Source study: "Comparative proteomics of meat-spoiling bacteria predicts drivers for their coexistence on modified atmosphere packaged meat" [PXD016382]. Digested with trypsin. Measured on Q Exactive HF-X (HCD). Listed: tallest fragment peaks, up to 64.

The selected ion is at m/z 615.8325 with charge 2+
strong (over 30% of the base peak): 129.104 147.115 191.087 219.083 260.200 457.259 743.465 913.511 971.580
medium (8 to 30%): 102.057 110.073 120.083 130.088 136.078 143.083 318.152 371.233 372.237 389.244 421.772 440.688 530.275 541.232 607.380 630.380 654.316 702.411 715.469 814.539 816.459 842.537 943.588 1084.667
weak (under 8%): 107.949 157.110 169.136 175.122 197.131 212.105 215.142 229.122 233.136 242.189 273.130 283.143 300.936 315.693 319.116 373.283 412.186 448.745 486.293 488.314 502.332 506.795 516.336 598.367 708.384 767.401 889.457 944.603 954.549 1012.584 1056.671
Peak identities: 147.12 -> y1 +K; 260.20 -> y2 +L; 373.28 -> y3 +I; 502.33 -> y4 +E; 702.41 -> y6 +AE; 816.46 -> y7 +N; 913.51 -> y8 +P; 457.26 -> y8++; 1012.58 -> y9 +V; 506.80 -> y9++; 219.08 -> b2 +SM; 318.15 -> b3 +V; 129.10 -> y1-H2O; 130.09 -> y1-NH3; 242.19 -> y2-H2O; 448.75 -> y8-NH3++; 191.09 -> a2; 169.14 -> internal VP-CO; 197.13 -> internal VP; 212.11 -> internal PN; 283.14 -> internal PNA; 412.19 -> internal PNAE; 541.23 -> internal PNAEE; 654.32 -> internal PNAEEI; 102.06 -> immonium E
Hits:
#1 SMVPNAEEILK: very high, 99%
Modifications: none | Elemental formula: C53H91N13O18S | Intensity explained: 54% | Bonds covered: 8 of 10 | Observed mass: 1229.650 Da | Order not fixed by the main ion series: S1-M2, A6-E7